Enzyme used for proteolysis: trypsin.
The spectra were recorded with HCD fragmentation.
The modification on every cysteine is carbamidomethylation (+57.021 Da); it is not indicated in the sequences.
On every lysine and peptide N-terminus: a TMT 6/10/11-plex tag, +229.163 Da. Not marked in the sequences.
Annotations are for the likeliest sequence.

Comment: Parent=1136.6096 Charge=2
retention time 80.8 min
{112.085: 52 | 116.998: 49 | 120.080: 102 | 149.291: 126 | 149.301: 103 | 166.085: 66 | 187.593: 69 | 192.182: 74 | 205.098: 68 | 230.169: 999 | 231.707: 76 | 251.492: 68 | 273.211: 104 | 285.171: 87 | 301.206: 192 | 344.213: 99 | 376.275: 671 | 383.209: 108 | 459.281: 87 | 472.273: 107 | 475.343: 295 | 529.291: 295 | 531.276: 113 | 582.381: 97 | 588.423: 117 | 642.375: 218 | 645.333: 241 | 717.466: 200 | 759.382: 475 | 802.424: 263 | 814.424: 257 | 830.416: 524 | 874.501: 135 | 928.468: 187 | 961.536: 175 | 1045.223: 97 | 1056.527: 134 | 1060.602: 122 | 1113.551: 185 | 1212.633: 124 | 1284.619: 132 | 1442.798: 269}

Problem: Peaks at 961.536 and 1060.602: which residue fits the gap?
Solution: The separation is 99.066, consistent with valine (V) at residue mass 99.068.

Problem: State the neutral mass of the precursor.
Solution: 2271.205 Da, obtained as 2 × (m/z − 1.00728).

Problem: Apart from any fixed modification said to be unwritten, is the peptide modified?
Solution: Nope.

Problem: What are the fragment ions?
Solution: 376.275 (y1); 475.343 (y2); 588.423 (y3); 717.466 (y4); 961.536 (y6); 1060.602 (y7); 1442.798 (y10); 301.206 (b1); 459.281 (b3); 645.333 (b5); 759.382 (b6); 830.416 (b7); 1113.551 (b9); 1212.633 (b10); 273.211 (a1); 802.424 (a7); 383.209 (PWV internal); 230.169 (whole tag)

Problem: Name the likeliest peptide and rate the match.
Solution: AGTGENAPWVVEDELVK, secure, 99%

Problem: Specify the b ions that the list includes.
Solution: b1, b3, b5, b6, b7, b9 and b10.

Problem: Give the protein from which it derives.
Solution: Tyrosine-protein kinase BAZ1B (BAZ1B, Q9UIG0, Homo sapiens), residues 264 to 280 (other genes whose proteins hold it: 1).